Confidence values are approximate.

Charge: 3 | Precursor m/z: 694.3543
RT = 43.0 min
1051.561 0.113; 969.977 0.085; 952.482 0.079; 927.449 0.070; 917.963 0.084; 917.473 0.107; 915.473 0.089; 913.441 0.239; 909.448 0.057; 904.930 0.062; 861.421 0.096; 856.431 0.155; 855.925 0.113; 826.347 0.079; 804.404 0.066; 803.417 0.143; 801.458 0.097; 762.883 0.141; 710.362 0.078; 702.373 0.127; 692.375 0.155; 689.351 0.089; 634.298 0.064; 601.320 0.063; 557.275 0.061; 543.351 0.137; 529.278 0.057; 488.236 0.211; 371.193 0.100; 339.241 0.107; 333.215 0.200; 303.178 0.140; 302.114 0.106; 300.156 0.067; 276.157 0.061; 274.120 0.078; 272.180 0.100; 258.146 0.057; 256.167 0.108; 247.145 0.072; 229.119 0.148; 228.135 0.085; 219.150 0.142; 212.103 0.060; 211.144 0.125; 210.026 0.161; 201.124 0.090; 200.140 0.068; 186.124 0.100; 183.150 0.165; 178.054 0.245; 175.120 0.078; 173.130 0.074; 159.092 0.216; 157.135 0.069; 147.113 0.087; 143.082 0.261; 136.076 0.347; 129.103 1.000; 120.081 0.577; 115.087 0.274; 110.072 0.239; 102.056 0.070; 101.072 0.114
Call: AAIDWFDGKEFSGNPIKVS (strong)
Modified residues: none | Elemental formula: C96H141N23O29 | Theoretical neutral mass: 2080.0266 Da | Mass error: +7.0 ppm | Share of listed intensity explained: 37% | Bond coverage: 8 of 18 | Source protein: RNA-binding protein FUS (FUS, P35637) | Residues: 349-367 | Organism: Homo sapiens | Observed mass: 2080.041 Da
Identified fragments:
102.056,immonium E
115.087,a2
120.081,immonium F
143.082,b2
159.092,immonium W
256.167,b3
272.180,y5^2+
300.156,AID internal
333.215,y3
339.241,PIK internal
371.193,b4
529.278,a5
543.351,y5
557.275,b5
689.351,y13^2+
762.883,y14^2+
801.458,y8
855.925,y15^2+
856.431,y15^2+ 13C
904.930,y16-NH3^2+
913.441,y16^2+
969.977,y17^2+

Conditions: Derived from Homo sapiens. The sample: strain: HUVEC; material: endothelial cell lysate immunoprecipitate; treatment: VEGF; time: 30 min; extract: control IP (mouse IgG); method: nanoLC-MS/MS Q Exactive, label-free DDA. Dissociation method: HCD.